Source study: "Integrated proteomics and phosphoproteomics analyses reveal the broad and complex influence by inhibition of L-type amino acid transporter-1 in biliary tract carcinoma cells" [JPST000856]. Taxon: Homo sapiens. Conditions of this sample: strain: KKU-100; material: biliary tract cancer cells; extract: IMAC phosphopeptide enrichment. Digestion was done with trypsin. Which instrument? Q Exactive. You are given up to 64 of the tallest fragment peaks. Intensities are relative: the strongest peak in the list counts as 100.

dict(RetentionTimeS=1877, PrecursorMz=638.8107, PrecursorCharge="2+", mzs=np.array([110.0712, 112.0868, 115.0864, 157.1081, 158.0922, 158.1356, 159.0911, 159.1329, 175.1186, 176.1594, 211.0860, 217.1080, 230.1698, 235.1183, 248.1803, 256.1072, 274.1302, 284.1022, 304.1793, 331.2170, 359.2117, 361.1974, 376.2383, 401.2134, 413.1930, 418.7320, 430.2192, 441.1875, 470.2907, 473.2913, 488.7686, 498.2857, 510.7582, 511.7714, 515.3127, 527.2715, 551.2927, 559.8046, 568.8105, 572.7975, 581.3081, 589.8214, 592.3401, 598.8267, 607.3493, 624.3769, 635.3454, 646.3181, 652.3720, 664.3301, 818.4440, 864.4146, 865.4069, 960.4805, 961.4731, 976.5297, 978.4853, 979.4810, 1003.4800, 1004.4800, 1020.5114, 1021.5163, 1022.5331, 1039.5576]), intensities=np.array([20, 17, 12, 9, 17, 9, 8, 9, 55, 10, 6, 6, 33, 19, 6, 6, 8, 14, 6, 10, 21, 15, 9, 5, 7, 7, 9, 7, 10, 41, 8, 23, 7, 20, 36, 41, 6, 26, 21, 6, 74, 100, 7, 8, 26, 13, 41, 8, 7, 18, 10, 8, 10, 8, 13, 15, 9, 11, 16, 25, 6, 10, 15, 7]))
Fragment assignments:
175.12	y1 +R
361.20	y2 +W
359.21	b1 +[TMT6plex]-E
515.31	b2 +R
652.37	b3 +H
157.11	y1-H2O
158.09	y1-NH3
430.22	y3-H3PO4
527.27	y4-H3PO4
664.33	y5-H3PO4
498.29	b2-NH3
635.35	b3-NH3
818.44	b5-H3PO4
331.22	a1
624.38	a3
589.82	parent-H3PO4²⁺
235.12	internal HP
110.07	imm(H)
112.09	imm(R-NH3)
159.09	imm(W)
230.17	cleaved tag
Peptide: [TMT6plex]-ERHPS[Phospho]WR
Estimated confidence: 99%
Mods: a TMT 6/10/11-plex tag on the N-terminus and phosphorylation on S5; Chemical formula: C50[13C]4H83N17[15N]O16P; Theoretical neutral mass: 1275.6077 Da; Precursor error: -0.6 ppm; Matched intensity: 49%; Backbone bonds with an ion: 5 of 6; Protein match: Eukaryotic translation initiation factor 4B (EIF4B, P23588); Residues: 402-408; Species: Homo sapiens